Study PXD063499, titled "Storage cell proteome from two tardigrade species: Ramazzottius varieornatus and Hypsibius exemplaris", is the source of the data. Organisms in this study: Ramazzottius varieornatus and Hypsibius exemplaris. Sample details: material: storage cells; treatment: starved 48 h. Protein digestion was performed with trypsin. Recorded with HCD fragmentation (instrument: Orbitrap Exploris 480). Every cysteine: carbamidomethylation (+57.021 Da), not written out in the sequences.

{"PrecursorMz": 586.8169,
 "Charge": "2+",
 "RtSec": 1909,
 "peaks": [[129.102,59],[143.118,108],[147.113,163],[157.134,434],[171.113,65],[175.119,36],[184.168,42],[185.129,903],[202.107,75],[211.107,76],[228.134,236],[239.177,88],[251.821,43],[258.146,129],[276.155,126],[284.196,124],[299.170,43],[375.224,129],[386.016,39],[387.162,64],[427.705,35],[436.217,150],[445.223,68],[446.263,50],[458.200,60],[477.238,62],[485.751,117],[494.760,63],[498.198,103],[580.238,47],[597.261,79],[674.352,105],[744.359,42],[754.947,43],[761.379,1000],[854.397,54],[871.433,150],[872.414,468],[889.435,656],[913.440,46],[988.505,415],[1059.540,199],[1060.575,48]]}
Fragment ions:
  761.379 y7
  185.129 b2
  889.435 y8
  872.414 y8-NH3
  157.134 a2
  988.505 y9
  228.134 internal VQ
  1059.540 y10
  147.113 y1
  436.217 y8-H2O^2
  871.433 y8-H2O
  375.224 y3
  258.146 y2-H2O
  276.155 y2
  284.196 b3
  485.751 y9-H2O^2
  143.118 internal AV-CO
  674.352 y6
  445.223 y8^2
  171.113 internal AV
  387.162 internal SNNA
  494.760 y9^2
  129.102 y1-H2O
  446.263 y4
  299.170 internal AVQ
  744.359 y7-NH3
Call: LAVQSNNAVEK (prob. 99%)
Modifications: none
Share of listed intensity explained: 86%
Taxon: Hypsibius exemplaris
Residues whose order the peaks leave open: none